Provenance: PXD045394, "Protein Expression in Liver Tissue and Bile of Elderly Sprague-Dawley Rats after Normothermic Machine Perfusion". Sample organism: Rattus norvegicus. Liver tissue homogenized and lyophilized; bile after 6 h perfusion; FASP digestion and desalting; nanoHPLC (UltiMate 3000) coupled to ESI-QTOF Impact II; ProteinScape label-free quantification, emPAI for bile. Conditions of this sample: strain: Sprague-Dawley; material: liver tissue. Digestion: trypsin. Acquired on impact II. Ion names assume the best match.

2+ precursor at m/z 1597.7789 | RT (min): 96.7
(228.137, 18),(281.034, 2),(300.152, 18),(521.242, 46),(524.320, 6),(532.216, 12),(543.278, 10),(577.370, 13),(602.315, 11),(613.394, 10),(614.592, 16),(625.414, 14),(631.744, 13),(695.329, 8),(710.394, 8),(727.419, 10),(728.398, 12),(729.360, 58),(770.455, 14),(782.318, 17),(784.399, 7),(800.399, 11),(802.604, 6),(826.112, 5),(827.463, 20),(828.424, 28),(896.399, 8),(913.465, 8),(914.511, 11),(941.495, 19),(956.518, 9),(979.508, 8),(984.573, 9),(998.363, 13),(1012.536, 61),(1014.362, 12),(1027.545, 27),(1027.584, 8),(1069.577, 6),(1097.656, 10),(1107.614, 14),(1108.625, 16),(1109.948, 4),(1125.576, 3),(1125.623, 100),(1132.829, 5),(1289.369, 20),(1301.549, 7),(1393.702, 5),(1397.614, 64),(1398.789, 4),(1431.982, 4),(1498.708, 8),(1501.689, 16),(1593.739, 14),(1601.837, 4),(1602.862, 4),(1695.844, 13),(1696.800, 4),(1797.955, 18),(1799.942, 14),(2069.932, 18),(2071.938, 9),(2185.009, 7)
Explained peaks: {"521.242": "y(4)", "1397.614": "y(12)", "1593.739": "y(14) +PV", "2069.932": "y(18)", "729.360": "b(6)", "828.424": "b(7) +V", "941.495": "b(8) +L", "1012.536": "b(9) +A", "1125.623": "b(10) +L", "1601.837": "b(14)", "1797.955": "b(16) +PV", "602.315": "y(5)-H2O", "896.399": "y(16)-H2O²⁺", "1107.614": "b(10)-H2O", "1108.625": "b(10)-NH3"}
Rank 1: WVDTQVVLALPYDTPVPGYMNNTVNTMR
Probability: 90%
Could also be: none in contention
PTMs: none
Chemical formula: C143H220N36O43S2
Theoretical neutral mass: 3193.5576 Da
Explained intensity: 49%
Species: Rattus norvegicus
Residues the ladder does not order: W1-V6, P11-T14, P15-V16, P17-V24, N25-R28